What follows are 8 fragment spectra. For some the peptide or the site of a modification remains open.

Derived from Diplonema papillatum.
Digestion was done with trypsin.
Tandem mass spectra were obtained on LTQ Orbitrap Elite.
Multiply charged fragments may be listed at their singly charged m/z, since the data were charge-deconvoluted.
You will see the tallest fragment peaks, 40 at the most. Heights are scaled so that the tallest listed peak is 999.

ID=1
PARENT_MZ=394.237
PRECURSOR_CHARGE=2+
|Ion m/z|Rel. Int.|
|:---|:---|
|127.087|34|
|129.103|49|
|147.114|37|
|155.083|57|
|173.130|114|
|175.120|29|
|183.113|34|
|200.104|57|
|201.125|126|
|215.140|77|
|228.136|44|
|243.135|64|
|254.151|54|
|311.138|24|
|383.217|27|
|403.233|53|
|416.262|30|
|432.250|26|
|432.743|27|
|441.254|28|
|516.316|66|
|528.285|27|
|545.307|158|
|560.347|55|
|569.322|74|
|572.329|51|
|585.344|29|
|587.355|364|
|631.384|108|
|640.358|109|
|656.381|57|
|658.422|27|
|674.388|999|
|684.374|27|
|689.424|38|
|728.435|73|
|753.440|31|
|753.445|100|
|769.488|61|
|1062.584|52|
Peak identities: y1+ (147.114), y6+ (560.347), y7+ (631.384), y8+ (728.435), b2+ (155.083), y1-H2O+ (129.103), a2+ (127.087)
Best candidate: GPAGLVSGK at M+2
Chance of being right: 60%
Neutral mass: 786.459 Da (M+2 peak)

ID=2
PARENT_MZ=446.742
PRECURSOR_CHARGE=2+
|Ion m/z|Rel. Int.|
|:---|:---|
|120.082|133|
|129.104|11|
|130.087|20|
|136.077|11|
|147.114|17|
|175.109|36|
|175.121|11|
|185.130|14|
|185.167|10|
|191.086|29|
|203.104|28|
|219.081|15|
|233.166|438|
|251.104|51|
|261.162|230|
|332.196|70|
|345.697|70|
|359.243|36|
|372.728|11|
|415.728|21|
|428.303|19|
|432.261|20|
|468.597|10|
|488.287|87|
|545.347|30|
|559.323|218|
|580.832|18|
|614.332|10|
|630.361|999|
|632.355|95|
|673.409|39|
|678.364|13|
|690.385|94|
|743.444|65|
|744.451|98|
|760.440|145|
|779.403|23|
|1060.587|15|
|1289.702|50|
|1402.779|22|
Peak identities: y1+ (147.114), y3+ (432.261), y4+ (545.347), y5+ (673.409), y6+ (760.440), b2+ (219.081), y1-H2O+ (129.104), y1-NH3+ (130.087), a2+ (191.086)
Best candidate: MSQLVWK at M+1
Chance of being right: 90%
Mods: none | Theoretical neutral mass: 890.4684 Da | Bond coverage: 5 of 6 | Source protein: Elongation factor 1 alpha-like protein (C1K9U9) | Location: 382-388 | Neutral mass: 891.469 Da (M+1 peak)

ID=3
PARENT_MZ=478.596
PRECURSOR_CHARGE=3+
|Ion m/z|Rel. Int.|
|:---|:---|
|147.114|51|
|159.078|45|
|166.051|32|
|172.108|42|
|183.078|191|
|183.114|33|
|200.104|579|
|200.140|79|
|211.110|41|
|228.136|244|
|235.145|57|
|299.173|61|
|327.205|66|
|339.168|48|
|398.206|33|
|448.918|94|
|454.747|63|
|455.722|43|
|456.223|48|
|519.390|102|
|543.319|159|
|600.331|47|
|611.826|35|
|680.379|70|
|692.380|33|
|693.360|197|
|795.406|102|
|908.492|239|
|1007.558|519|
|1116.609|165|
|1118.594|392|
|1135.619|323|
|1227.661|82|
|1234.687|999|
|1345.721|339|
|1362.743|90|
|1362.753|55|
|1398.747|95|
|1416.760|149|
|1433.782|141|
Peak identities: y1+ (147.114), y5+ (543.319), y6+ (680.379), y7+ (795.406), y7++ (398.206), y8+ (908.492), y8++ (454.747), y9+ (1007.558), y10+ (1135.619), y11+ (1234.687), y12+ (1362.743), b2+ (200.104), b3+ (299.173), y10-NH3+ (1118.594), y12-NH3+ (1345.721), b2-NH3+ (183.078), a2+ (172.108), precursor+ (1433.782), int(QV-CO) (200.140), int(QV) (228.136), int(VQV) (327.205)
Best candidate: AQVQVLDHPGELK
Chance of being right: 99%
Mods: none | Theoretical neutral mass: 1432.7674 Da | Bond coverage: 9 of 12 | Source protein: Elongation factor 1 alpha-like protein (C1K9U9) | Location: 352-364 | Neutral mass: 1432.766 Da

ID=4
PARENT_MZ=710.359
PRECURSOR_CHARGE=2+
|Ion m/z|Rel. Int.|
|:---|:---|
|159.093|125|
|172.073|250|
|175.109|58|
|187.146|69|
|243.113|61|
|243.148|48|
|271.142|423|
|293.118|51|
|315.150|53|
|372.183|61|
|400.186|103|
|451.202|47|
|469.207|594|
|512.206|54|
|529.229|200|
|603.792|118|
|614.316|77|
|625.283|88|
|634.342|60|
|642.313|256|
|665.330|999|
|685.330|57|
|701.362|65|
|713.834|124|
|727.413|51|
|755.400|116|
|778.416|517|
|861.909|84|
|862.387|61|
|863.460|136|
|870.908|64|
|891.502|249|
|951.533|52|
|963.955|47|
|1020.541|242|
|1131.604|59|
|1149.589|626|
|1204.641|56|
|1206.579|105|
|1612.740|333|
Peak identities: y2+ (243.113), y4+ (469.207), y6+ (665.330), y7+ (778.416), y8+ (891.502), y9+ (1020.541), y10+ (1149.589), b2+ (172.073), b3+ (271.142), b4+ (400.186), b5+ (529.229), b6+ (642.313), b7+ (755.400), y4-H2O+ (451.202), b5-NH3+ (512.206), b6-NH3+ (625.283), a3+ (243.148), a6+ (614.316), precursor-H2O++ (701.362)
Best candidate: NGVEEILPVPEHS
Chance of being right: 99%
Mods: none | Theoretical neutral mass: 1418.7042 Da | Bond coverage: 8 of 12 | Source protein: Malate dehydrogenase (A0A0B6VM41) | Location: 274-286 | Neutral mass: 1418.703 Da

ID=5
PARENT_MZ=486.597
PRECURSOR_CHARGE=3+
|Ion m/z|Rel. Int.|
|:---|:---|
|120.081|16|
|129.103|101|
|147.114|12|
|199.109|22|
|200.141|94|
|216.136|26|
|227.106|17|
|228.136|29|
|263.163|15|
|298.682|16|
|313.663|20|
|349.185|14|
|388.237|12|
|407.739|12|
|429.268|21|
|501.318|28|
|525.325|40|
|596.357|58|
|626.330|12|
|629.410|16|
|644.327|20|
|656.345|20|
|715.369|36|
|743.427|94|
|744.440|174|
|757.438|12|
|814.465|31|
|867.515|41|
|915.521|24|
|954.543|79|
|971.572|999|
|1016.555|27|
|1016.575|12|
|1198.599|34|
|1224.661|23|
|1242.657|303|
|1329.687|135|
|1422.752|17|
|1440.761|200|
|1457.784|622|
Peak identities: y8+ (915.521), y9+ (1016.575), y11-H2O+ (1242.657)
Best candidate: VPDETLVDRLSGR at M+1
Chance of being right: 45%
Neutral mass: 1456.769 Da (M+1 peak)

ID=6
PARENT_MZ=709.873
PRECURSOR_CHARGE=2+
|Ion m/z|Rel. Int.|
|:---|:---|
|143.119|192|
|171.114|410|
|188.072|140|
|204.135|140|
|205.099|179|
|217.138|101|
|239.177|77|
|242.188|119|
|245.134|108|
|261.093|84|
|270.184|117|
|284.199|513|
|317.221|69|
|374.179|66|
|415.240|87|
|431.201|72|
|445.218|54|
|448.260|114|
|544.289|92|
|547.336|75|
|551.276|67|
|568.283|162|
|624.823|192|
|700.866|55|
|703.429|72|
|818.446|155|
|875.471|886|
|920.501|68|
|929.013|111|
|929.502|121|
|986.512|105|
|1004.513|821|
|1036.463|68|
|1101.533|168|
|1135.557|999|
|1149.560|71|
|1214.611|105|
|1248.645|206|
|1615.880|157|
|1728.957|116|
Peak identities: y2+ (204.135), y3+ (317.221), y4+ (448.260), y5+ (547.336), y7+ (703.429), y8+ (818.446), y9+ (875.471), y10+ (1004.513), y11+ (1135.557), y11++ (568.283), y12+ (1248.645), y12++ (624.823), b2+ (171.114), b3+ (284.199), b4+ (415.240), b5+ (544.289), y10-H2O+ (986.512), a2+ (143.119), precursor-H2O++ (700.866), int(IM-CO) (217.138), int(IM) (245.134), int(ME) (261.093), int(IME) (374.179), int(IMEG) (431.201), int(AIME) (445.218)
Best candidate: VAIMEGN(deam)GVVMLGK
Chance of being right: 98%
Mods: deamidation on N7 | Theoretical neutral mass: 1417.7309 Da | Bond coverage: 10 of 13 | Source protein: Elongation factor 1 alpha-like protein (C1K9U9) | Location: 434-447 | Neutral mass: 1417.731 Da

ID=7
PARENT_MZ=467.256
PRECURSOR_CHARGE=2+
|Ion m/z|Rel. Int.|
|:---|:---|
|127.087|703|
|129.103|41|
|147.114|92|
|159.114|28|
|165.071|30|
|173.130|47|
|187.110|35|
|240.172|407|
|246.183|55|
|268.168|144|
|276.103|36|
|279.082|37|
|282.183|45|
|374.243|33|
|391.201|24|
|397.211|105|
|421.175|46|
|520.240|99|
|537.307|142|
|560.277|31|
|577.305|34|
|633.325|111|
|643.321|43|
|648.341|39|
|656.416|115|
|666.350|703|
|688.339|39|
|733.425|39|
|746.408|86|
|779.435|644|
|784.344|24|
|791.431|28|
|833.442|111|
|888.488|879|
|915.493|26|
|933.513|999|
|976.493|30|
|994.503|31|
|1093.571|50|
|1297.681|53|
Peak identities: y3+ (391.201), y4+ (520.240), y5+ (633.325), y6+ (746.408), y7+ (833.442), b2+ (187.110), b3-H2O+ (282.183), a2+ (159.114)
Best candidate: VSLIESER at M+1
Chance of being right: 80%
Neutral mass: 932.497 Da (M+1 peak)

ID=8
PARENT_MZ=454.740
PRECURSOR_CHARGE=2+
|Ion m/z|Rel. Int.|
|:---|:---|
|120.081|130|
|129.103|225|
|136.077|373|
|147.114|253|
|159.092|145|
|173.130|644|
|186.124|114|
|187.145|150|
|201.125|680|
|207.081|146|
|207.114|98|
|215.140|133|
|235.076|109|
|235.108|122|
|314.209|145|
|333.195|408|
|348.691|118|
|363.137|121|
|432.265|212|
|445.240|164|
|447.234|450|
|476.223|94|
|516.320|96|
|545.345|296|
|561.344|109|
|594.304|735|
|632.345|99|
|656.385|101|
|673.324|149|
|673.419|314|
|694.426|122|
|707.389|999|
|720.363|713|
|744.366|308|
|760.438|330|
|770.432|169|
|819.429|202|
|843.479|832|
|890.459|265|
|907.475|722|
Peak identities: y1+ (147.114), y2+ (333.195), y3+ (432.265), y4+ (545.345), y5+ (673.419), y6+ (760.438), b2+ (235.076), b3+ (363.137), b4+ (476.223), y1-H2O+ (129.103), y5-NH3+ (656.385), a2+ (207.081), precursor-H2O++ (445.240), precursor+ (907.475), imm(W) (159.092)
Best candidate: M(ox)SQLVWK at M+1
Chance of being right: 99%
Mods: oxidation on M1 | Theoretical neutral mass: 906.4633 Da | Bond coverage: 6 of 6 | Source protein: Elongation factor 1 alpha-like protein (C1K9U9) | Location: 382-388 | Neutral mass: 907.465 Da (M+1 peak)